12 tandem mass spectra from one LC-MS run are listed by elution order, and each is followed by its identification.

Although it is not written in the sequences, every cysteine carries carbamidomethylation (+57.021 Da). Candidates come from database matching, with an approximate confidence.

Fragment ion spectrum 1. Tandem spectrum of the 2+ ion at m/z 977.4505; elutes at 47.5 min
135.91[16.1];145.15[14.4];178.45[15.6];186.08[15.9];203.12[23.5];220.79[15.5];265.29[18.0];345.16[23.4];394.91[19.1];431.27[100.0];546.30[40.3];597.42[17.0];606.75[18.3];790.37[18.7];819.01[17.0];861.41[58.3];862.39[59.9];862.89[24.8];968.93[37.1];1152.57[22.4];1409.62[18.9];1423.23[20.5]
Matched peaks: 431.27 = y_3; 546.30 = y_4; 790.37 = y_6; 861.41 = y_7; 1152.57 = y_9; 862.39 = y_14^2; 345.16 = b_3; 203.12 = a_2; 968.93 = prec-17^2
Sequence: MVNEAEQYKAEDDKQR
P(correct): 0.90
Explained intensity: 62% | Cleavages seen: 7 of 15 | Measured neutral mass: 1952.886 Da

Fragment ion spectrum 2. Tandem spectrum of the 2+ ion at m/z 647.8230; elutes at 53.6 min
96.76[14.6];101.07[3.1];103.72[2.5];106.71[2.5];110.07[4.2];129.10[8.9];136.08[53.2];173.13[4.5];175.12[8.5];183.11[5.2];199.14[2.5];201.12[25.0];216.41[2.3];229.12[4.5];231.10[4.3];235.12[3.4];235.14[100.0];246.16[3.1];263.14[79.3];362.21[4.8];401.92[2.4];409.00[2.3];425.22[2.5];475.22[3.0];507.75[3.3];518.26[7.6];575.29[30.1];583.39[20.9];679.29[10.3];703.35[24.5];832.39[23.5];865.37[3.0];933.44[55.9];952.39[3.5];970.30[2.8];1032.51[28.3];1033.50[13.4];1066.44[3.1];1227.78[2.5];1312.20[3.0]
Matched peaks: 175.12 = y_1; 246.16 = y_2; 518.26 = y_5; 575.29 = y_6; 703.35 = y_7; 832.39 = y_8; 933.44 = y_9; 1032.51 = y_10; 263.14 = b_2; 362.21 = b_3; 507.75 = y_10-18^2; 235.14 = a_2; 173.13 = internal-VT-28; 183.11 = internal-VT-18; 199.14 = internal-VV; 201.12 = internal-VT; 231.10 = internal-TE; 101.07 = immonium Q; 136.08 = immonium Y
Sequence: YVVTEQGGSQAR
P(correct): 0.99
Explained intensity: 80% | Cleavages seen: 8 of 11 | Measured neutral mass: 1293.631 Da
Another precursor seems to contribute: VENSWGDSSGEK/2 at m/z 647.78, with 229.12 = b_2; 679.29 = y_7; 865.37 = y_8; 952.39 = y_9; 1066.44 = y_10

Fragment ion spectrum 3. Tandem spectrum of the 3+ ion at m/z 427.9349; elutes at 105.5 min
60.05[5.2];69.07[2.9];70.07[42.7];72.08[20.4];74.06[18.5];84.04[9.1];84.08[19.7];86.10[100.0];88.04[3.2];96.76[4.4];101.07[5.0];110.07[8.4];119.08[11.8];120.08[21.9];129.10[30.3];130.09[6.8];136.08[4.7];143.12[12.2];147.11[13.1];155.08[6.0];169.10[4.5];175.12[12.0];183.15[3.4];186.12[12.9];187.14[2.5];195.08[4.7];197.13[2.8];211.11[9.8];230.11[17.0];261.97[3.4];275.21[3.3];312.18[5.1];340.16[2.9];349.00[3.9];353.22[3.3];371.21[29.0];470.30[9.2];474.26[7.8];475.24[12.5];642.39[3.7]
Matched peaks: 147.11 = y_1; 74.06 = y_1^2; 275.21 = y_2; 470.30 = y_9^2; 230.11 = b_2; 129.10 = y_1-18; 130.09 = y_1-17; 155.08 = internal-PG; 340.16 = internal-PGGQ; 70.07 = immonium P; 72.08 = immonium V; 84.04 = immonium Q-17; 84.08 = immonium K-17; 86.10 = immonium L/I; 101.07 = immonium Q
Sequence: TQLPGGQIVIKK
P(correct): 0.90
Explained intensity: 61% | Cleavages seen: 4 of 11 | Measured neutral mass: 1280.783 Da

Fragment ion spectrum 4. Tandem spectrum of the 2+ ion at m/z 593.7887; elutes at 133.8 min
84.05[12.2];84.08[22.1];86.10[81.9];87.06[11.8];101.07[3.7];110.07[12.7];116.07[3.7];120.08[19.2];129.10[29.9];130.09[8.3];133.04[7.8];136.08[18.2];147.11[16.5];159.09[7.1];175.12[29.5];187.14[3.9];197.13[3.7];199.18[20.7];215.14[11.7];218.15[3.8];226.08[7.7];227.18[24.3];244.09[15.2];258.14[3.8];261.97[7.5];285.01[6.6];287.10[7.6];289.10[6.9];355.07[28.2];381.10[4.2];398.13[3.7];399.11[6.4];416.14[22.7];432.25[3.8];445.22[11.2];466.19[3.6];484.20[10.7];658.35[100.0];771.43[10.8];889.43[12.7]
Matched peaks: 175.12 = y_1; 658.35 = y_6; 771.43 = y_7; 287.10 = b_3; 416.14 = b_4; 398.13 = b_4-18; 399.11 = b_4-17; 187.14 = internal-LT-28; 197.13 = internal-LT-18; 215.14 = internal-LT; 226.08 = internal-NE-18; 244.09 = internal-NE; 84.05 = immonium E-18; 86.10 = immonium L/I; 87.06 = immonium N
Sequence: GDNEIPGLTDR
P(correct): 0.90
Explained intensity: 53% | Cleavages seen: 4 of 10 | Measured neutral mass: 1185.563 Da

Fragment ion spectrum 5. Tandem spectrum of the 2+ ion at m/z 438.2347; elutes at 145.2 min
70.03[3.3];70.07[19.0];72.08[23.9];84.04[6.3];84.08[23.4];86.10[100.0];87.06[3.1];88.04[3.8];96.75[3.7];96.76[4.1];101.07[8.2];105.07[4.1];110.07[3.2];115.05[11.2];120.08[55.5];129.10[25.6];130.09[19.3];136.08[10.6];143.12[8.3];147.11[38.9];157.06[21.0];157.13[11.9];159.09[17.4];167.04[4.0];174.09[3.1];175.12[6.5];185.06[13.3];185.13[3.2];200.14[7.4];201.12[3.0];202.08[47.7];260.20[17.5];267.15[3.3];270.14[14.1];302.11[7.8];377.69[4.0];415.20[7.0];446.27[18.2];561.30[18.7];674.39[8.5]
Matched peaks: 147.11 = y_1; 260.20 = y_2; 446.27 = y_3; 561.30 = y_4; 674.39 = y_5; 202.08 = b_2; 129.10 = y_1-18; 130.09 = y_1-17; 185.06 = b_2-17; 174.09 = a_2; 302.11 = internal-DW; 415.20 = internal-IDW; 84.08 = immonium K-17; 86.10 = immonium L/I; 87.06 = immonium N; 88.04 = immonium D; 159.09 = immonium W
Sequence: SNIDWLK
P(correct): 0.99
Explained intensity: 61% | Cleavages seen: 5 of 6 | Measured neutral mass: 874.455 Da

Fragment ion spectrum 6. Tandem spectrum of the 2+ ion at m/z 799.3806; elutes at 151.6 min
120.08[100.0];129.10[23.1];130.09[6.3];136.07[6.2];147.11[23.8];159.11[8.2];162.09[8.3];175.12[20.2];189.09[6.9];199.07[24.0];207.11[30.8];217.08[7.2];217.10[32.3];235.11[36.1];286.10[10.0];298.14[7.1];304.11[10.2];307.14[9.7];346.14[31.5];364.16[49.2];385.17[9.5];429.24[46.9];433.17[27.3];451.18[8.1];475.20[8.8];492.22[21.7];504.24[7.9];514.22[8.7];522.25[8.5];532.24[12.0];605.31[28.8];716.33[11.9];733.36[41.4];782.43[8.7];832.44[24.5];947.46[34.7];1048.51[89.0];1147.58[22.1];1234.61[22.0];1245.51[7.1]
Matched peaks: 147.11 = y_1; 307.14 = y_2; 364.16 = y_3; 492.22 = y_4; 605.31 = y_5; 733.36 = y_6; 832.44 = y_7; 947.46 = y_8; 1048.51 = y_9; 1147.58 = y_10; 235.11 = b_2; 451.18 = b_4; 1234.61 = b_11; 129.10 = y_1-18; 130.09 = y_1-17; 475.20 = y_4-17; 716.33 = y_6-17; 217.10 = b_2-18; 346.14 = b_3-18; 433.17 = b_4-18; 532.24 = b_5-18; 207.11 = a_2; 189.09 = internal-SE-28; 199.07 = internal-SE-18; 217.08 = internal-SE; 286.10 = internal-SES-18; 304.11 = internal-SES; 120.08 = immonium F
Sequence: FSESVTDVQLQGCK
P(correct): 0.99
Explained intensity: 84% | Cleavages seen: 11 of 13 | Measured neutral mass: 1596.747 Da

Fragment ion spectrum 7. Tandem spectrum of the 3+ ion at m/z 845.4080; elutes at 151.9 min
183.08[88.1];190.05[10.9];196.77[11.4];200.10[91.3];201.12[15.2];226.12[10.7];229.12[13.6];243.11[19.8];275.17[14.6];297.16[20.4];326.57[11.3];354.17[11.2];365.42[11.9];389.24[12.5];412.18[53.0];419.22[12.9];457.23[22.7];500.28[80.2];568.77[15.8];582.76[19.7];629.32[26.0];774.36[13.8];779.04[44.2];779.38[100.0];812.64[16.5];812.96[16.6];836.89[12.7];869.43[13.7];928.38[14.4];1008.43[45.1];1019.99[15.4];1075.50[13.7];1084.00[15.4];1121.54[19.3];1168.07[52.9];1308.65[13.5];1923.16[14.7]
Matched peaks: 275.17 = y_2; 500.28 = y_4; 629.32 = y_5; 1308.65 = y_11; 869.43 = y_15^2; 1019.99 = y_18^2; 1084.00 = y_19^2; 1168.07 = y_21^2; 779.04 = y_21^3; 200.10 = b_2; 297.16 = b_3; 1075.50 = y_19-17^2; 183.08 = b_2-17; 1121.54 = b_21-18^2; 201.12 = internal-LS; 226.12 = internal-QP; 354.17 = internal-PQQ; 412.18 = internal-PAQD; 779.38 = y_21^3 isotope
Sequence: AQPAQDADNLTTHLSQVDEPQQK
P(correct): 0.90
Explained intensity: 70% | Cleavages seen: 9 of 22 | Measured neutral mass: 2533.202 Da

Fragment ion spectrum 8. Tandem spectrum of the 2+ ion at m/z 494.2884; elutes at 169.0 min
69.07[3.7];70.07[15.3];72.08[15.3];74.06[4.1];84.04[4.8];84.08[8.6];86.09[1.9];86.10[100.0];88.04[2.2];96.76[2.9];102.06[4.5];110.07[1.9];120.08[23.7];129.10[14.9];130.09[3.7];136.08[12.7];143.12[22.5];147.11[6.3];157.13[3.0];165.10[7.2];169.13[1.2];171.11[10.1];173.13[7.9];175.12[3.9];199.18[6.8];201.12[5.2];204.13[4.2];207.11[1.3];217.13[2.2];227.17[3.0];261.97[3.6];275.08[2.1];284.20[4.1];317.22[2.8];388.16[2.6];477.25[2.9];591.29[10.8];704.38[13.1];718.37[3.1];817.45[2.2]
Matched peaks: 147.11 = y_1; 204.13 = y_2; 317.22 = y_3; 477.25 = y_4; 591.29 = y_5; 704.38 = y_6; 817.45 = y_7; 171.11 = b_2; 284.20 = b_3; 129.10 = y_1-18; 130.09 = y_1-17; 143.12 = a_2; 199.18 = internal-LI-28; 227.17 = internal-LI; 275.08 = internal-NC; 388.16 = internal-LNC; 84.08 = immonium K-17; 86.10 = immonium L/I
Sequence: GLILNCLGK
P(correct): 0.99
Explained intensity: 63% | Cleavages seen: 7 of 8 | Measured neutral mass: 986.562 Da

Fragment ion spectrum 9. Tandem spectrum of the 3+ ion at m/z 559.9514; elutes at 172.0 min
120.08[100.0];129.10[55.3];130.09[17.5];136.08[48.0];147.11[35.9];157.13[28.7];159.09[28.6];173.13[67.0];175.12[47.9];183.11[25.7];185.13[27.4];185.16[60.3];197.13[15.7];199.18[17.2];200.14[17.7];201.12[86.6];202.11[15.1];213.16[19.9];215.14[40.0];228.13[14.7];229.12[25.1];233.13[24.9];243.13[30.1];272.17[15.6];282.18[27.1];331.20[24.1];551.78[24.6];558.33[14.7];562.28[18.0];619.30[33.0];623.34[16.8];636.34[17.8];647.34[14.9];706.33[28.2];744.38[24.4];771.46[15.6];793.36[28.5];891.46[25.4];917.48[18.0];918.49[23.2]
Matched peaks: 147.11 = y_1; 331.20 = y_3; 562.28 = y_6; 619.30 = y_7; 706.33 = y_8; 793.36 = y_9; 201.12 = b_2; 129.10 = y_1-18; 130.09 = y_1-17; 183.11 = b_2-18; 282.18 = b_3-18; 173.13 = a_2; 228.13 = internal-VAG; 159.09 = immonium W
Sequence: VTVAGWGTLSSGGSSPSK
P(correct): 0.90
Explained intensity: 40% | Cleavages seen: 7 of 17 | Measured neutral mass: 1676.832 Da

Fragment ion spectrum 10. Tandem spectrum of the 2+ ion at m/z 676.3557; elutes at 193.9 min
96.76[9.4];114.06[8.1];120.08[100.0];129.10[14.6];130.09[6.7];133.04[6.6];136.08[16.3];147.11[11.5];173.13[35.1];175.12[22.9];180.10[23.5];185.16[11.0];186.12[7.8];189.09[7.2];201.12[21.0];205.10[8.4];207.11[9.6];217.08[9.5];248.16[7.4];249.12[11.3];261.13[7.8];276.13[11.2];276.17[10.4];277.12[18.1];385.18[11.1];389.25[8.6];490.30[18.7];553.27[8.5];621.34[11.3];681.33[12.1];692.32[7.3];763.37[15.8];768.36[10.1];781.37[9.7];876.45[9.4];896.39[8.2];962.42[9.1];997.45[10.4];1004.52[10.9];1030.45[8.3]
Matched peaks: 147.11 = y_1; 763.37 = y_7; 876.45 = y_8; 1004.52 = y_10; 201.12 = b_2; 129.10 = y_1-18; 130.09 = y_1-17; 173.13 = a_2; 276.13 = internal-FGA; 120.08 = immonium F
Sequence: SLFGAINANAM[+15.9949]VK
P(correct): 0.90
Explained intensity: 42% | Cleavages seen: 5 of 12 | Measured neutral mass: 1350.697 Da

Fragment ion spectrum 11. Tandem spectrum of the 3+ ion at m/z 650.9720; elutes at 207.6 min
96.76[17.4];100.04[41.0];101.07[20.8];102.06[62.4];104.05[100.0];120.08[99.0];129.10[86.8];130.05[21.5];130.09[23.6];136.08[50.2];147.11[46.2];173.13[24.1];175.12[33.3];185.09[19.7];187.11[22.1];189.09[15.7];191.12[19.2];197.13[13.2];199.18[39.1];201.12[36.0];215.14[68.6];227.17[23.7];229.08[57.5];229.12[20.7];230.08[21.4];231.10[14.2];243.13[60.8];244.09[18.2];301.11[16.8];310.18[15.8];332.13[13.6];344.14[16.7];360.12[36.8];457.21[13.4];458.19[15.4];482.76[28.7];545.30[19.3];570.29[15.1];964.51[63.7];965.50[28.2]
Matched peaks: 147.11 = y_1; 310.18 = y_6^2; 964.51 = y_9; 482.76 = y_9^2; 100.04 = b_1; 229.08 = b_2; 360.12 = b_3; 129.10 = y_1-18; 130.09 = y_1-17; 332.13 = a_3; 244.09 = internal-GEG; 301.11 = internal-AND; 344.14 = internal-DVE; 458.19 = internal-NDVE; 102.06 = immonium E; 104.05 = immonium M; 120.08 = immonium F
Sequence: [+42.0106]-GEMANDVEVPTFKGEGTK
P(correct): 0.90
Explained intensity: 55% | Cleavages seen: 6 of 17 | Measured neutral mass: 1949.894 Da

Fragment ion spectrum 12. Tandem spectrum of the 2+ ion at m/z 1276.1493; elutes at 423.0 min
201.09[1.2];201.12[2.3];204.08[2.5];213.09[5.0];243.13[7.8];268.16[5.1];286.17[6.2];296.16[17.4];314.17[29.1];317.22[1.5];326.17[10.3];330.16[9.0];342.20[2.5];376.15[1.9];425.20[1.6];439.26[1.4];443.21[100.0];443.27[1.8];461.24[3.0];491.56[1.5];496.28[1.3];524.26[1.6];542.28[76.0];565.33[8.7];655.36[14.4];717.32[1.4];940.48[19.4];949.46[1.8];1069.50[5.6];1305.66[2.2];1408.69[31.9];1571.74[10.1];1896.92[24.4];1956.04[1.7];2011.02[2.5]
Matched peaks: 565.33 = y_5; 940.48 = y_8; 1069.50 = y_9; 1408.69 = y_12; 1571.74 = y_13; 1896.92 = y_16; 201.09 = b_2; 314.17 = b_3; 443.21 = b_4; 542.28 = b_5; 655.36 = b_6; 296.16 = b_3-18; 425.20 = b_4-18; 524.26 = b_5-18; 286.17 = a_3; 201.12 = internal-SI; 213.09 = internal-PD; 243.13 = internal-IE; 326.17 = internal-LPD; 330.16 = internal-SIE; 342.20 = internal-IEV; 376.15 = internal-PYD; 439.26 = internal-EVLP
Sequence: [+42.0106]-ASIEVLPDLYPEIEPYDTGFLK
P(correct): 0.90
Explained intensity: 94% | Cleavages seen: 10 of 21 | Measured neutral mass: 2550.284 Da

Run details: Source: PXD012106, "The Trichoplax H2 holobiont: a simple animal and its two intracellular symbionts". organism=Trichoplax sp. H2. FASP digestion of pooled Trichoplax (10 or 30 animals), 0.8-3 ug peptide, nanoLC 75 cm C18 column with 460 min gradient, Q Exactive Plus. Conditions of this sample: material: whole animals. Digestion was done with trypsin. Dissociation method: HCD.